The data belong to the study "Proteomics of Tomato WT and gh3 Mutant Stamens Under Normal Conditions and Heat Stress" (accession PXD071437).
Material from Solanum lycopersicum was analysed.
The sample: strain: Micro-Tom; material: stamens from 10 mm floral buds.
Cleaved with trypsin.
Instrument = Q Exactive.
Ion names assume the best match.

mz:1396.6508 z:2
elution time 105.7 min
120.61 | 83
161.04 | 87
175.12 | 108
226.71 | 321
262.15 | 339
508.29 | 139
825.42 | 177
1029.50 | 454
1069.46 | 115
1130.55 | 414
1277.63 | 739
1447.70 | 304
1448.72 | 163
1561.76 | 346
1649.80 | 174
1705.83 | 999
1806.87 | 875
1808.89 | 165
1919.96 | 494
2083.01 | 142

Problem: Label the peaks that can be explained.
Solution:
175.12,y1
262.15,y2
508.29,y4
825.42,y7
1029.50,y9
1069.46,b10-H2O
1130.55,y10
1277.63,y11
1447.70,y13
1561.76,y14
1705.83,y16
1806.87,y17
1919.96,y18
2083.01,y19

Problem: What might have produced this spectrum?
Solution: {"AGSFTDMYLTGSNGIFTGFSTEFVSR": "very high"}

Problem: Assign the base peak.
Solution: Peak m/z 1705.83 -> y16: the last 16 residues (GSNGIFTGFSTEFVSR), charge 1+.

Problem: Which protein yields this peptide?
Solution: Cupin type-1 domain-containing protein (A0A3Q7J166), residues 122 to 147; the same sequence is also encoded elsewhere (other genes: 1).